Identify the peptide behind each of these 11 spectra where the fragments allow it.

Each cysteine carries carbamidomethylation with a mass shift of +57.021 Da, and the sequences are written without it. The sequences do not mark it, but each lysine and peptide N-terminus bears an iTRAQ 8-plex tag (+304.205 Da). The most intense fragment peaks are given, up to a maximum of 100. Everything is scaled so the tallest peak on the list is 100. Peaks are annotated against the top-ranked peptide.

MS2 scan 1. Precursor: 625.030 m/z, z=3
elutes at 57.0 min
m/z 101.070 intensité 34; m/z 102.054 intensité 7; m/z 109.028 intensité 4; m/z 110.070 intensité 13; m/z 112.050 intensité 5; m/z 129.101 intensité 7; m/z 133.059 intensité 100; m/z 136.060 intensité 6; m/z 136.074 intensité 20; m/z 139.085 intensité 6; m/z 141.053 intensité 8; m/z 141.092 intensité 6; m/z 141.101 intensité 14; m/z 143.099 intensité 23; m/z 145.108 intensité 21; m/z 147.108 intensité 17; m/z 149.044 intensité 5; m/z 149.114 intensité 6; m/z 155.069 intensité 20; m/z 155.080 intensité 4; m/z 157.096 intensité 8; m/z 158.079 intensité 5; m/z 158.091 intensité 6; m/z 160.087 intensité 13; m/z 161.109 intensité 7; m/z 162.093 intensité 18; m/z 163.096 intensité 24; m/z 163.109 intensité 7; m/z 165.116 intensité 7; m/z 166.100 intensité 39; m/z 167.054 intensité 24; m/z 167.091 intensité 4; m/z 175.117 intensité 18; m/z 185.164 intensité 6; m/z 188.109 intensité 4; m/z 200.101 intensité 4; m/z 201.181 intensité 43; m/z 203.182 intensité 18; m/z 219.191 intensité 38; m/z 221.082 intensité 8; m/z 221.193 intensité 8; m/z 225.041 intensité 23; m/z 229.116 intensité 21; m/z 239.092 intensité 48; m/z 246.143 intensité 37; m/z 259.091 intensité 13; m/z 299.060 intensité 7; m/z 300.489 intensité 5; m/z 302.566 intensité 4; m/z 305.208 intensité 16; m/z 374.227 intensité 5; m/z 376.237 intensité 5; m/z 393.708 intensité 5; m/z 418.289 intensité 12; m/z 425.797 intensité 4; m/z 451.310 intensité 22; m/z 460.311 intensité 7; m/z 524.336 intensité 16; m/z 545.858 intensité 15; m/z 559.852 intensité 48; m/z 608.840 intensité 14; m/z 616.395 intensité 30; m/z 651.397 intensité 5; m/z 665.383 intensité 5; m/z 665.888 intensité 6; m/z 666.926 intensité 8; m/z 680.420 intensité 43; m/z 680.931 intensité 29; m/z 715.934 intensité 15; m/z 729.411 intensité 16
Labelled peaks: none made
Ranked matches: no peptide assigned

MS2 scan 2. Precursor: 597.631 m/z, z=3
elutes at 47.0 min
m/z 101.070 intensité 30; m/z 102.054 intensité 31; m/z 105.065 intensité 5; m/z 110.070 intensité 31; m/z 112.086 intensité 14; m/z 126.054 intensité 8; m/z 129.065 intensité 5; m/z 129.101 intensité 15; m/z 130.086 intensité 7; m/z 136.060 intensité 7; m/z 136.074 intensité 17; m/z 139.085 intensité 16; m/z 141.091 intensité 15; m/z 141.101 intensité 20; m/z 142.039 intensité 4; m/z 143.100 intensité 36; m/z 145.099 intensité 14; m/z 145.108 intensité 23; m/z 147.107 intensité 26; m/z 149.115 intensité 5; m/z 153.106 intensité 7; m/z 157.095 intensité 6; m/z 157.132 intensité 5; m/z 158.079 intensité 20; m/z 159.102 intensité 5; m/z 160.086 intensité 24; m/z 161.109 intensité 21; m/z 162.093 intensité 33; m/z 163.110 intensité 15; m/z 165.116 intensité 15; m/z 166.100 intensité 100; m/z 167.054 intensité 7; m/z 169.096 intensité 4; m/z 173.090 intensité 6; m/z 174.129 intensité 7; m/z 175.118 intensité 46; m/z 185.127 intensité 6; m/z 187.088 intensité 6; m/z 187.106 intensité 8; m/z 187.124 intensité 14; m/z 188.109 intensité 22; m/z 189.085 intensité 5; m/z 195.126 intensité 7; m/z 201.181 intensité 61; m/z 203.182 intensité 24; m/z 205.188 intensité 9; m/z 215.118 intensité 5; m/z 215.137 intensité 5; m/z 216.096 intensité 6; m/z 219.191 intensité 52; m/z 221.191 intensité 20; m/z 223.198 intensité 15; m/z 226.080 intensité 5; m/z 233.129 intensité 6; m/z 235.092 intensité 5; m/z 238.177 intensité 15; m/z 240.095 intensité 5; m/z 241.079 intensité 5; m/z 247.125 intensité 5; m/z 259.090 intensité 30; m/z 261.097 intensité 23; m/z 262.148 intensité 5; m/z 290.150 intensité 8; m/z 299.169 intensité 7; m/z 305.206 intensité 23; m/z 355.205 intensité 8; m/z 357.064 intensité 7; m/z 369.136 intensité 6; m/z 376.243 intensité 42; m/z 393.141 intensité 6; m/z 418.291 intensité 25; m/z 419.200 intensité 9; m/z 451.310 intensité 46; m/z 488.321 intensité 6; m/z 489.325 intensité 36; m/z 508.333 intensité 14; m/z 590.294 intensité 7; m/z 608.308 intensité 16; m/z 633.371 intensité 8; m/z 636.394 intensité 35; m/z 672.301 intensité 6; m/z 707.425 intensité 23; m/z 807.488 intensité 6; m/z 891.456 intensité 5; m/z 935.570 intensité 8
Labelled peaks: 101.07 = imm. Q | 112.09 = imm. R-NH3 | 175.12 = y_1 | 305.21 = tag ion | 355.21 = y_3-CH4SO | 376.24 = b_1 | 419.20 = y_3 | 489.33 = b_2 | 636.39 = b_3 | 672.30 = y_6-H3PO4 | 707.43 = b_4
Ranked matches:
* AIFAVSQPSS[Phospho]PM[Oxidation]R (confidence 0.20)
* AIFAVS[Phospho]QPSSPM[Oxidation]R (confidence 0.10)
* AIFAVSQPS[Phospho]SPM[Oxidation]R (confidence 0.10)
* something unlisted (confidence 0.60)
Too few site-determining ions to place the modification firmly.

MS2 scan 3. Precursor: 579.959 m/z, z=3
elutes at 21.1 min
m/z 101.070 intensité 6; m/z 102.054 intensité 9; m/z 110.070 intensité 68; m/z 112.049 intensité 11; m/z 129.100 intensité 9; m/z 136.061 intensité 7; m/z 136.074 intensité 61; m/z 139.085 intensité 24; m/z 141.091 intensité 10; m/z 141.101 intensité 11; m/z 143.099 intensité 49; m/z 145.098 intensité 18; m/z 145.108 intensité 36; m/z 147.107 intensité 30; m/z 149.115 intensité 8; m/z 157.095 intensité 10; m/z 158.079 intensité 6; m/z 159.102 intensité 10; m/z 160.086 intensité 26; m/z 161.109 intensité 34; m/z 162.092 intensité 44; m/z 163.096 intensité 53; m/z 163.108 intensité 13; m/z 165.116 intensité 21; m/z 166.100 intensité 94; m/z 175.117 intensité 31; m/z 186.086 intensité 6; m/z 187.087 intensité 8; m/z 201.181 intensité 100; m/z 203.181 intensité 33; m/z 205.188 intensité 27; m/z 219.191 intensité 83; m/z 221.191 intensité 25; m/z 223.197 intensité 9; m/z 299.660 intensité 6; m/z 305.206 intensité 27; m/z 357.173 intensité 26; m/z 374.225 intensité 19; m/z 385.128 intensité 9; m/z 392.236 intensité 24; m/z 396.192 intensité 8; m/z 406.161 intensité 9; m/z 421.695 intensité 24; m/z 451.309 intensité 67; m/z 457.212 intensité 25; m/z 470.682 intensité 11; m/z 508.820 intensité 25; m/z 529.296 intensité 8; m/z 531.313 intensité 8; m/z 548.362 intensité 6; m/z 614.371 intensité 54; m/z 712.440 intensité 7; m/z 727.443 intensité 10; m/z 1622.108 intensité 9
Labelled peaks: 102.05 = imm. E | 110.07 = imm. H | 136.07 = imm. Y | 357.17 = b_4-H3PO4++ | 406.16 = b_4++ | 421.70 = b_5-H3PO4++ | 457.21 = b_6-H3PO4++ | 470.68 = b_5++ | 529.30 = b_2 | 614.37 = y_2
Ranked matches:
* SHS[Phospho]DEAIYK (confidence 0.35)
* S[Phospho]HSDEAIYK (confidence 0.15)
* something unlisted (confidence 0.50)
Too few site-determining ions to place the modification firmly.

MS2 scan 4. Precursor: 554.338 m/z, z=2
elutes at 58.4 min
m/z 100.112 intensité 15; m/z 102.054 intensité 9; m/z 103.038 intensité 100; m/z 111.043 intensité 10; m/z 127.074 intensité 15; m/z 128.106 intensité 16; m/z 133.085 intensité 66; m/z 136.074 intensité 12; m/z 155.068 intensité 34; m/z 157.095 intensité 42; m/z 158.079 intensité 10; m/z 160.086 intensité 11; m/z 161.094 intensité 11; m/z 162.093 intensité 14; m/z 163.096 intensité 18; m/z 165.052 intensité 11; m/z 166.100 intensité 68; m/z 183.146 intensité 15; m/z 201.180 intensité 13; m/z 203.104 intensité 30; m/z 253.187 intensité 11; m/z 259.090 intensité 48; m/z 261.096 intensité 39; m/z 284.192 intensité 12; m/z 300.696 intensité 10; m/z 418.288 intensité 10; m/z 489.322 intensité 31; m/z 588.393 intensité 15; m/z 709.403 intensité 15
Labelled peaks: none made
Ranked matches: unassigned

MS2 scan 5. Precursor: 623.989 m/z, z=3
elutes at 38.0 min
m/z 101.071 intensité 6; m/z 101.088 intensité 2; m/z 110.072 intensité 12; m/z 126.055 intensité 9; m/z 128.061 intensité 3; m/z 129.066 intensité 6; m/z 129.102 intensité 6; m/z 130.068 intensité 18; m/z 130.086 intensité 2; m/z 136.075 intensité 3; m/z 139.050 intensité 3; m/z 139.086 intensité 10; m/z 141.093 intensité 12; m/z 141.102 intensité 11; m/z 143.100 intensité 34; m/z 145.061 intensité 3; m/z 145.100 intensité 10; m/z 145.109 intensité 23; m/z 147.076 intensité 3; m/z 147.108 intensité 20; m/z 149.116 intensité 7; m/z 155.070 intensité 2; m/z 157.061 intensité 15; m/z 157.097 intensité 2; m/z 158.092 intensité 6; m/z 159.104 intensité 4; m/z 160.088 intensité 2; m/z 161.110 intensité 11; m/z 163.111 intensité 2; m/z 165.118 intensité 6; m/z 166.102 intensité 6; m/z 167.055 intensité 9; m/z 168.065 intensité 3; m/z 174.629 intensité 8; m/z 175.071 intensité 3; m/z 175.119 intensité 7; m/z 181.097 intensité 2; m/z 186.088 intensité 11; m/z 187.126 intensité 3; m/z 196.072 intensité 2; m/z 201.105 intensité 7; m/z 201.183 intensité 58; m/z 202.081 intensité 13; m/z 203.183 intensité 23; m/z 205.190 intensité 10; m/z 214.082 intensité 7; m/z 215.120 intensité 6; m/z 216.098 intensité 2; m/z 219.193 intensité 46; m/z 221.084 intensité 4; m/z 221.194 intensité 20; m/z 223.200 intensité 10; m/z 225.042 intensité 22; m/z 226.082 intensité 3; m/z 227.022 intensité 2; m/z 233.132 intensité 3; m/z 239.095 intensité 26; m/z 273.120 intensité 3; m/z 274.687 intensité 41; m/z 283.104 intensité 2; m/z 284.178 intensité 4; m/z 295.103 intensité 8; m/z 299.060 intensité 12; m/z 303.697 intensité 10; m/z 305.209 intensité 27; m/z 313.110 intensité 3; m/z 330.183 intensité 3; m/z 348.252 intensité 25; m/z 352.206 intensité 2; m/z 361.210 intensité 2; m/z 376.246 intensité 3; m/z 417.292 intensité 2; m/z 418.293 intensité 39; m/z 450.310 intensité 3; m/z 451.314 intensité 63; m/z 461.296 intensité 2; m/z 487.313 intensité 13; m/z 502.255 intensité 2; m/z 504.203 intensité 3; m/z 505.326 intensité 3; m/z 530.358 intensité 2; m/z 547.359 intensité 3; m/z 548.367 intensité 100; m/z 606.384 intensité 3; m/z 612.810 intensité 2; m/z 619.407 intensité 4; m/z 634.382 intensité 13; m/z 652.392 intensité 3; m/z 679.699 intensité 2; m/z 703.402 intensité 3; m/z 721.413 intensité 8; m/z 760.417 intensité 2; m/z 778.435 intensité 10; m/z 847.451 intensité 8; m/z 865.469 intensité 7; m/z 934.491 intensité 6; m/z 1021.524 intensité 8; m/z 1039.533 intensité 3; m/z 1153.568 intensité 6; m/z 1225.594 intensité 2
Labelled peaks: 273.12 = internal-SNA | 274.69 = y_2++ | 305.21 = tag ion | 418.29 = b_1 | 451.31 = y_1 | 487.31 = b_2-H2O | 505.33 = b_2 | 530.36 = y_2-H2O | 548.37 = y_2 | 619.41 = y_3 | 634.38 = b_3-H2O | 652.39 = b_3 | 721.41 = b_4-H3PO4 | 778.44 = b_5-H3PO4 | 865.47 = b_6-H3PO4 | 1039.53 = b_8-H3PO4 | 1153.57 = b_9-H3PO4
Ranked matches:
* ISFS[Phospho]GSSSNAPK (confidence 0.85)
* something unlisted (confidence 0.15)

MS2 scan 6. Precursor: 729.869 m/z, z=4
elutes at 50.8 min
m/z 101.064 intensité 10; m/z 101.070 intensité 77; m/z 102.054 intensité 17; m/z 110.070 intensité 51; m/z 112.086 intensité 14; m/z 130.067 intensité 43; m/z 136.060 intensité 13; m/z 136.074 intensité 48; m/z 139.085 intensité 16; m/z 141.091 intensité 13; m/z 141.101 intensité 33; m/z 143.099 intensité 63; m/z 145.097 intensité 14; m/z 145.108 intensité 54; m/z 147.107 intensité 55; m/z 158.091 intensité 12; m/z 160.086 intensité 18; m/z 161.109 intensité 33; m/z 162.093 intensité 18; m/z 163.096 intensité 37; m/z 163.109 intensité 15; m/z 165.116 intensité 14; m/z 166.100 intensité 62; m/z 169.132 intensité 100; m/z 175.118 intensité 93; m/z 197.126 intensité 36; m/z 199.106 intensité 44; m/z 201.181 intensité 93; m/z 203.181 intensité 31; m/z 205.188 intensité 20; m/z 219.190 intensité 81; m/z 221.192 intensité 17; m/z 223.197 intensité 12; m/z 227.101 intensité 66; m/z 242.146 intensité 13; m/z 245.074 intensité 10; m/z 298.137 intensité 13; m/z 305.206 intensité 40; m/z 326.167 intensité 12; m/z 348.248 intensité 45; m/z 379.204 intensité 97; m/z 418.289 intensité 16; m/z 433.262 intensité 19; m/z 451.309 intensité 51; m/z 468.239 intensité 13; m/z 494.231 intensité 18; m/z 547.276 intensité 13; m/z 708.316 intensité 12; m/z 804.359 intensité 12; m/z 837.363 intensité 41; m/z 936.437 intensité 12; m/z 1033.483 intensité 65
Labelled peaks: 101.07 = imm. Q | 102.05 = imm. E | 112.09 = imm. R-NH3 | 158.09 = y_1-NH3 | 175.12 = y_1 | 379.20 = y_3 | 433.26 = b_1 | 494.23 = y_4 | 708.32 = y_6 | 837.36 = y_7 | 936.44 = y_8 | 1033.48 = y_9
Ranked matches:
* QSKS[Phospho]PEAPELQPVEVDDGFR (confidence 0.75)
* QS[Phospho]KSPEAPELQPVEVDDGFR (confidence 0.15)
Too few site-determining ions to place the modification firmly.

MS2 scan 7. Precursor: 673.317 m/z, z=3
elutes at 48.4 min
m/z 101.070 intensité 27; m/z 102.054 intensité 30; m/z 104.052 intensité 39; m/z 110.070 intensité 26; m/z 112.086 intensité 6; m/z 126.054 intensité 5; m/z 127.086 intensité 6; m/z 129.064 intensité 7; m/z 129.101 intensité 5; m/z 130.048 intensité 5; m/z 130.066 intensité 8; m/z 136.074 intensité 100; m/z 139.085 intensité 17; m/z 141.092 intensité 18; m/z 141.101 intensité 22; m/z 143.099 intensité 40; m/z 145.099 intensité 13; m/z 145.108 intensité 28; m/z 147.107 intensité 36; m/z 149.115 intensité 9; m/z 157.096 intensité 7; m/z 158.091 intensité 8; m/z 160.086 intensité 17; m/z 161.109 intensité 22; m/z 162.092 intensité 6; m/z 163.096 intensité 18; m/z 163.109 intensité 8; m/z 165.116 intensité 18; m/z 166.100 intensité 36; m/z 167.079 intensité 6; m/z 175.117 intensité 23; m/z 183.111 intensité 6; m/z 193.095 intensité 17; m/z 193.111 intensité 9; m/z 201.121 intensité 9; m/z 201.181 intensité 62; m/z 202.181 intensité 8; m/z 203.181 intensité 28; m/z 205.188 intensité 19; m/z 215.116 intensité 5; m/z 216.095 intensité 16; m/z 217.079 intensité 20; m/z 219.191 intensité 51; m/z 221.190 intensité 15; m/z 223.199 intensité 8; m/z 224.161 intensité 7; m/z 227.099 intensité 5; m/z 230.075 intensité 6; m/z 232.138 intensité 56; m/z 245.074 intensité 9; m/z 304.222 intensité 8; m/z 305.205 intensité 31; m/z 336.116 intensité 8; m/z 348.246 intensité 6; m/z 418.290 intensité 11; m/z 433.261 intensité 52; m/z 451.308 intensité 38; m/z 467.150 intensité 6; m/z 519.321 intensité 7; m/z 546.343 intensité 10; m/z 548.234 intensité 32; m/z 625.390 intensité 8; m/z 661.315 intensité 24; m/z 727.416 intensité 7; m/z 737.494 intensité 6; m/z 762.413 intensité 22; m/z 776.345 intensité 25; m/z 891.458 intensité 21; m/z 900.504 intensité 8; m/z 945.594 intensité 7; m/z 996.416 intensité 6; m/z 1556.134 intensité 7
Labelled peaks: 101.07 = imm. Q | 102.05 = imm. E | 104.05 = imm. M | 112.09 = imm. R-NH3 | 136.07 = imm. Y | 158.09 = y_1-NH3 | 175.12 = y_1 | 215.12 = y_2-NH3 | 232.14 = y_2 | 336.12 = internal-GYD | 433.26 = b_1 | 467.15 = internal-MGYD | 546.34 = b_2 | 548.23 = y_5 | 661.32 = y_6 | 762.41 = b_4 | 776.35 = y_7 | 891.46 = b_5 | 996.42 = y_9
Ranked matches:
* QITDEMGYDLSNDGR (confidence 0.90)

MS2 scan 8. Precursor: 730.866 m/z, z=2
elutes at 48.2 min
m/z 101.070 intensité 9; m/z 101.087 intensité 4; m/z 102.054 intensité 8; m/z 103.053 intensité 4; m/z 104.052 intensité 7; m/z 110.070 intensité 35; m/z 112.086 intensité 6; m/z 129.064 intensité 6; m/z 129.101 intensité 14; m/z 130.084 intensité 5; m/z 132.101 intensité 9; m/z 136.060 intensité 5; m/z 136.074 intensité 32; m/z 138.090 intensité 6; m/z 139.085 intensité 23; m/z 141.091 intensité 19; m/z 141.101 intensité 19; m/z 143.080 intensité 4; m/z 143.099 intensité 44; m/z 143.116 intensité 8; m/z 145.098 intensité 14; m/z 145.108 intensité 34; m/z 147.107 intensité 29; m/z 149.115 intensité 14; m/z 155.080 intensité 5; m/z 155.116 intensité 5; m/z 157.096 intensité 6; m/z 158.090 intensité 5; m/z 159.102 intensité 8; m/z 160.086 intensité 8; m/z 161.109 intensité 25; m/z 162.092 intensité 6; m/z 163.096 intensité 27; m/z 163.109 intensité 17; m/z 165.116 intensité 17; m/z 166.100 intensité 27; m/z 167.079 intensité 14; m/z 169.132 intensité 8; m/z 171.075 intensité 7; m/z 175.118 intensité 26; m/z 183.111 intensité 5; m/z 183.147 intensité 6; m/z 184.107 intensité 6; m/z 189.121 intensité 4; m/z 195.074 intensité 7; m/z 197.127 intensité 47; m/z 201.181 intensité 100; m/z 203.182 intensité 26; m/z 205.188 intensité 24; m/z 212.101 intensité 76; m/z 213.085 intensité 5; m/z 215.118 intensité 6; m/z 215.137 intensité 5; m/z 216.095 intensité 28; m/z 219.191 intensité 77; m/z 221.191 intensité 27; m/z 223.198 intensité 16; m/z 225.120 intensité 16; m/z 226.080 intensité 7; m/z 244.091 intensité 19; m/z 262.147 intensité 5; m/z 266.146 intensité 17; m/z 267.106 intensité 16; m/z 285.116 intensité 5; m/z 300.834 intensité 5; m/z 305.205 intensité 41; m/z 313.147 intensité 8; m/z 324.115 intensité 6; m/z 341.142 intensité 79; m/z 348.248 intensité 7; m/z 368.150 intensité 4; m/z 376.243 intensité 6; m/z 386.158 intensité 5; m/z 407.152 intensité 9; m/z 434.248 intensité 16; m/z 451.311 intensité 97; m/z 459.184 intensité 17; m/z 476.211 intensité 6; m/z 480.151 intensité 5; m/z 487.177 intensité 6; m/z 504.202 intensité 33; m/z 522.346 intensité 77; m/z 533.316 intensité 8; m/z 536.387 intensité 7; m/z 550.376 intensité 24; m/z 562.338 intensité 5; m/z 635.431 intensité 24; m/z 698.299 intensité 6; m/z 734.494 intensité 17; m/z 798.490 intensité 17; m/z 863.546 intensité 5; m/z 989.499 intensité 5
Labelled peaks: none made
Ranked matches: none found

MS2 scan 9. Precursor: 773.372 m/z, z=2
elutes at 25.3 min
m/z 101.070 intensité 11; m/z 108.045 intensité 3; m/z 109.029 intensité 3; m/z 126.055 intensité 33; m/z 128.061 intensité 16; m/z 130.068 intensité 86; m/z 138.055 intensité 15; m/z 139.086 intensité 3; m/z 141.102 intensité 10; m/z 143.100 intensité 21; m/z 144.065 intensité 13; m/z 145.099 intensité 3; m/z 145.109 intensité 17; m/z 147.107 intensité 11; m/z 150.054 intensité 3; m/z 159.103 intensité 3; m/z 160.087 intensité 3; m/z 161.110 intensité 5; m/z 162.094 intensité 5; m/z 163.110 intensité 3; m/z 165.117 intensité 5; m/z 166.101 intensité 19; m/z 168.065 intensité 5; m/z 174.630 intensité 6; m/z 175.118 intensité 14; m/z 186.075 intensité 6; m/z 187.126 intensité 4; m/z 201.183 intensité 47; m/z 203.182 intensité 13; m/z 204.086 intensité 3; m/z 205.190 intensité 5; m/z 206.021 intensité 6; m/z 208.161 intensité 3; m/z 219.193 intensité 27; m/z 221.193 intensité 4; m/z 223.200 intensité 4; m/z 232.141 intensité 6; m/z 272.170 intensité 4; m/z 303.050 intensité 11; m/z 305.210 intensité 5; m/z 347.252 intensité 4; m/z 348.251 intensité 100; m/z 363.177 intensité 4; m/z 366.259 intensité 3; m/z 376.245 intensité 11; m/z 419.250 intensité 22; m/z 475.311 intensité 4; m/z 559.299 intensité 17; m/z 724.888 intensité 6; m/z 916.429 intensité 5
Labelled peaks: 175.12 = y_1 | 232.14 = y_2 | 305.21 = tag ion | 363.18 = y_3 | 419.25 = b_1 | 559.30 = y_5 | 916.43 = y_10-H3PO4
Ranked matches:
* NIGSGSS[Phospho]PVMGR (confidence 0.60)
* NIGS[Phospho]GSSPVMGR (confidence 0.15)
* NIGSGS[Phospho]SPVMGR (confidence 0.10)
* something unlisted (confidence 0.15)
Too few site-determining ions to place the modification firmly.

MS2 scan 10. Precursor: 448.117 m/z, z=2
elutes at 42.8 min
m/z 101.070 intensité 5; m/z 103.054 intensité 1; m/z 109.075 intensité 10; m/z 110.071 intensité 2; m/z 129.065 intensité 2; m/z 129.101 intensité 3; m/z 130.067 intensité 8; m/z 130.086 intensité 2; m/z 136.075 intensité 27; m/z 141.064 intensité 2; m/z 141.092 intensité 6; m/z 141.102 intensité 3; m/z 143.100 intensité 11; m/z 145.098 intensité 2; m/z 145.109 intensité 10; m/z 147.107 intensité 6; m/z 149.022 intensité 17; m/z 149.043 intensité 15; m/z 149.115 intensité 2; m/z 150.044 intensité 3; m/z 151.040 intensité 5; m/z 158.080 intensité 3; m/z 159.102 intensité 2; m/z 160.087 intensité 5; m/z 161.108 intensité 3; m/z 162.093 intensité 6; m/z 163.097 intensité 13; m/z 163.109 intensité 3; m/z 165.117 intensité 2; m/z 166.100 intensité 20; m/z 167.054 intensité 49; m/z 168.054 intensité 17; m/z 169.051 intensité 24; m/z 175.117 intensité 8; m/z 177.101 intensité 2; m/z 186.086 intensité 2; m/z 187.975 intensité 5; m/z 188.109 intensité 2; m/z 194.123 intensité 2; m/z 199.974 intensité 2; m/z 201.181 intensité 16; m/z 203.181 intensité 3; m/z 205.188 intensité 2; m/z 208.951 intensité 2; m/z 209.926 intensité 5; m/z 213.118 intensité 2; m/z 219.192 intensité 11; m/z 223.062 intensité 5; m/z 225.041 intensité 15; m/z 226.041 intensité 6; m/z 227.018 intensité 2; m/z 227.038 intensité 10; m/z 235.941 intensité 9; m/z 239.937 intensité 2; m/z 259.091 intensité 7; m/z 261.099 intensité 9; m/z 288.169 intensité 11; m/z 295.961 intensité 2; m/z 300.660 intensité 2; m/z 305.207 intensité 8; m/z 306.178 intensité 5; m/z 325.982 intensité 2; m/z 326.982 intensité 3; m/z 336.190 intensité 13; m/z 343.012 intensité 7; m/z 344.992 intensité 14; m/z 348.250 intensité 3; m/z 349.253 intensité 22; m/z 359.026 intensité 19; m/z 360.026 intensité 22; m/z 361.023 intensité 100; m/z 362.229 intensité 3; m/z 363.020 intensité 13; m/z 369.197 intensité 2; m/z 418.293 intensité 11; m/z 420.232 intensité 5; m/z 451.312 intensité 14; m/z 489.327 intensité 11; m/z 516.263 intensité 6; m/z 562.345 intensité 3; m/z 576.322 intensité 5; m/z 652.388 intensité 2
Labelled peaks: none made
Ranked matches: no reliable match

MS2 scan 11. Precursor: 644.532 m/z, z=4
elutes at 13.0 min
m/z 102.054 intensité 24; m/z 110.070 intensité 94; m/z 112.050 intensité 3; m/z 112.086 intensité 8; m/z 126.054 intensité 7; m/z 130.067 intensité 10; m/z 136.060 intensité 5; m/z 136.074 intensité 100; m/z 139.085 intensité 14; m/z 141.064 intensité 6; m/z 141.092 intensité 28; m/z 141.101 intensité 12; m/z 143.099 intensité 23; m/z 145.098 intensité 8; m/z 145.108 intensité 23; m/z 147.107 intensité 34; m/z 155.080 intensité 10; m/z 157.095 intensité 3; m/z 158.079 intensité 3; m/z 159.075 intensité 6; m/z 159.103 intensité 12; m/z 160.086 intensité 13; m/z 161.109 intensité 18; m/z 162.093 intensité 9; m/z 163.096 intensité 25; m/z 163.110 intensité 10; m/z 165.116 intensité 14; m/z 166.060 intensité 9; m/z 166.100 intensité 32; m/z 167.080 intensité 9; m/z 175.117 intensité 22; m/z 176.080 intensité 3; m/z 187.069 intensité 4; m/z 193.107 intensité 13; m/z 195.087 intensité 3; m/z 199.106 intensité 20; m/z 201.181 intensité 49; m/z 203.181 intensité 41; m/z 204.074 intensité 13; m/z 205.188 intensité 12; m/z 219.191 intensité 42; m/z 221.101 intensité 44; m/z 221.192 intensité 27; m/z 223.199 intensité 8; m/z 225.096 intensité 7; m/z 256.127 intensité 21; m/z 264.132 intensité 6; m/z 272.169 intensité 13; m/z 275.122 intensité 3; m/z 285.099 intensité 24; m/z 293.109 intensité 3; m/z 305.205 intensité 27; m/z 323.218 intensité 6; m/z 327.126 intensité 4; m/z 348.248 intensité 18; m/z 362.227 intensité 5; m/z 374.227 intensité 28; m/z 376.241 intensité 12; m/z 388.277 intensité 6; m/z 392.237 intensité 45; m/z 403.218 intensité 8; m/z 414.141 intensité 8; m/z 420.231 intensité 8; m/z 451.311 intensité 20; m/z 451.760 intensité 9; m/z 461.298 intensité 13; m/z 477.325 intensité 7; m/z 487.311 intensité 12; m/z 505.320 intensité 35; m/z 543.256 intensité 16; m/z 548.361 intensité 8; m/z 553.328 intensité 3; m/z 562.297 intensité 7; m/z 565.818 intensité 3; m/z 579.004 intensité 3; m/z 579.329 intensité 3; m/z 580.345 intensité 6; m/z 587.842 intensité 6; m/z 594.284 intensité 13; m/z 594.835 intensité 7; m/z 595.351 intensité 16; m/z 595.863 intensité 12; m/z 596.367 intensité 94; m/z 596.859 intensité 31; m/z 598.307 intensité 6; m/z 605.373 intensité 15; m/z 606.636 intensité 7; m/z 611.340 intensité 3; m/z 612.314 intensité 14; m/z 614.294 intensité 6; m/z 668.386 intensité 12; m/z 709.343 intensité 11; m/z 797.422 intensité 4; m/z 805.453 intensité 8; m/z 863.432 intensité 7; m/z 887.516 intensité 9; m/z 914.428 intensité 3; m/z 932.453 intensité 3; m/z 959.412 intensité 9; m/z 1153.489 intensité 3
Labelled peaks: 102.05 = imm. E | 110.07 = imm. H | 112.09 = imm. R-NH3 | 136.07 = imm. Y | 175.12 = y_1 | 392.24 = b_1 | 477.33 = a_2 | 487.31 = b_2-H2O | 505.32 = b_2 | 543.26 = y_5-H3PO4 | 614.29 = y_6-H3PO4 | 668.39 = b_3 | 797.42 = b_4 | 959.41 = y_10-H3PO4 | 1153.49 = y_12-H3PO4
Ranked matches:
* SIYESSESHGHSGSNAGS[Phospho]NQR (confidence 0.40)
* something unlisted (confidence 0.60)

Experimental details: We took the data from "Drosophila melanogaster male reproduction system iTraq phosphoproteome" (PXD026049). Organism: Drosophila melanogaster. The study asks how Wolbachia (wMel) infection changes the phosphoproteome of the male reproductive system of Drosophila melanogaster, in relation to spermatogenesis. Male reproductive systems from Wolbachia-infected flies and uninfected (Wolbachia-free) flies were compared in three biological replicates each using iTRAQ labelling and phosphopeptide enrichment. Male reproductive systems (testis, accessory gland, ejaculatory duct and bulb) dissected; proteins extracted, digested, iTRAQ-labelled, phosphopeptides enriched with TiO2; LC-MS/MS on Q Exactive HF. The sample: material: male reproductive system (testis, accessory gland, ejaculatory duct, ejaculatory bulb); extract: TiO2 phosphopeptide enrichment; mixed conditions: Wolbachia wMel-infected and uninfected males, 3 replicates each. Digest: trypsin. The mass spectrometer used was Q Exactive HF, with HCD as the fragmentation method.